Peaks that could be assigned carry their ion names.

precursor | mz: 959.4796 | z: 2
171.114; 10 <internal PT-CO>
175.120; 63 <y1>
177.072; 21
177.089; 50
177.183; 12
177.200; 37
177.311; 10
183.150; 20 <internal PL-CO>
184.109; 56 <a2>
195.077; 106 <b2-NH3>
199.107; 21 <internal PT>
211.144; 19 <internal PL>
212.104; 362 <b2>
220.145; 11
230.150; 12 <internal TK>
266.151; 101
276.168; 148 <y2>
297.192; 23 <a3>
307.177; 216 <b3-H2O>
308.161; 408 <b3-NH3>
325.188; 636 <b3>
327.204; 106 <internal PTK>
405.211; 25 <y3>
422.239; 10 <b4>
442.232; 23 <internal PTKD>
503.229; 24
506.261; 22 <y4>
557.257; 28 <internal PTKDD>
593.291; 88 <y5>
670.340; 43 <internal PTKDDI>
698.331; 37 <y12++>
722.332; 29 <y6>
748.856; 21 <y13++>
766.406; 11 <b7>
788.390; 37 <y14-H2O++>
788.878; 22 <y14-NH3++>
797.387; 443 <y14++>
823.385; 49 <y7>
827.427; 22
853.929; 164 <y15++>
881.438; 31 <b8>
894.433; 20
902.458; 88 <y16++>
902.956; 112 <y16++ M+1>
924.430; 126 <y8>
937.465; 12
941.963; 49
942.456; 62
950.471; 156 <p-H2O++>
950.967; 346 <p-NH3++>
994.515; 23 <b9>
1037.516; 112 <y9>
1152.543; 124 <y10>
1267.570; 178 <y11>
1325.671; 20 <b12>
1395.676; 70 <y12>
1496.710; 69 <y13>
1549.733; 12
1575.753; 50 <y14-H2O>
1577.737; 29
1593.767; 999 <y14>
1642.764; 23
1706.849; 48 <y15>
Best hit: NPLPTKDDITTESTETR
Certainty: 0.99
Theoretical neutral mass: 1916.9327 Da
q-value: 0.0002
From protein: Thypedin (NEMVEDRAFT_v1g238389, A7RHW3)
Residues: 298-314

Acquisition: The material is from Nematostella vectensis. Sample details: material: whole polyps (3 females pooled); strain: North Carolina population; treatment: control (20 °C, normal conditions). Proteolytic enzyme: trypsin. Tandem mass spectra were obtained on Q Exactive by means of HCD fragmentation.